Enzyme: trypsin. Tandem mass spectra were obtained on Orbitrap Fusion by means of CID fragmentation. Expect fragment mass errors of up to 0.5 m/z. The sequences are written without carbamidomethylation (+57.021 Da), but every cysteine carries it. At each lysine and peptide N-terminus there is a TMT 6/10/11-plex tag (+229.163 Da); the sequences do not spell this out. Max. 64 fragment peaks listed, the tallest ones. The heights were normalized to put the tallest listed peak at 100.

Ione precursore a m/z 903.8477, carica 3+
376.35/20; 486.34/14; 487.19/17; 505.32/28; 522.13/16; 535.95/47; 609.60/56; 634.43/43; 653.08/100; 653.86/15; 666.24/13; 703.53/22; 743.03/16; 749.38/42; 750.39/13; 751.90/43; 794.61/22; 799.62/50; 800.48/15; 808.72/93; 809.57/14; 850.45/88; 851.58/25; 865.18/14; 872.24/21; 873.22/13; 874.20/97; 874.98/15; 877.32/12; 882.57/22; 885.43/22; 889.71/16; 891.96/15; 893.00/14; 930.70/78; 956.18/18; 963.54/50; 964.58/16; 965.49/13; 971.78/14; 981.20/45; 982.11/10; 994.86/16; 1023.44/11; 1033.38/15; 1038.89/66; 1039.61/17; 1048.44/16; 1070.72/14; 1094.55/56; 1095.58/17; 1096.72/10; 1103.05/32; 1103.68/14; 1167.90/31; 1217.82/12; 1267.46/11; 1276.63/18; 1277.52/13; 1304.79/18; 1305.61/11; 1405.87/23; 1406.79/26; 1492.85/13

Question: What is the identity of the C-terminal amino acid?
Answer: Lysine (K)

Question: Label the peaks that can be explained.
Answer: y1+ = 376.35; b5++ = 486.34; y2+ = 505.32; b6++ = 535.95; b7++ = 609.60; y3+ = 634.43; b8++ = 653.08; y10++ = 703.53; b10-H2O++ = 743.03; y4+ = 749.38; y4+ isotope = 750.39; b10++ = 751.90; b11-H2O++ = 799.62; b11++ = 808.72; y5+ = 850.45; y5+ isotope = 851.58; b12-H2O++ = 865.18; b12++ = 874.20; b13++ = 930.70; y6+ = 963.54; y6+ isotope = 964.58; b5+ = 971.78; b14++ = 981.20; b15++ = 1038.89; b6+ = 1070.72; y7+ = 1094.55; y7+ isotope = 1095.58; b16++ = 1103.05; b17++ = 1167.90; b7+ = 1217.82; b8+ = 1304.79; b8+ isotope = 1305.61; y10+ = 1405.87; y11+ = 1492.85

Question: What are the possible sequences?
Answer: STKPVVFSPTLMLTDEEK
Confidence: high, 99%

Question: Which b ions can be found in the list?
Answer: b5, b6, b7, b8, b10, b11, b12, b13, b14, b15, b16 and b17.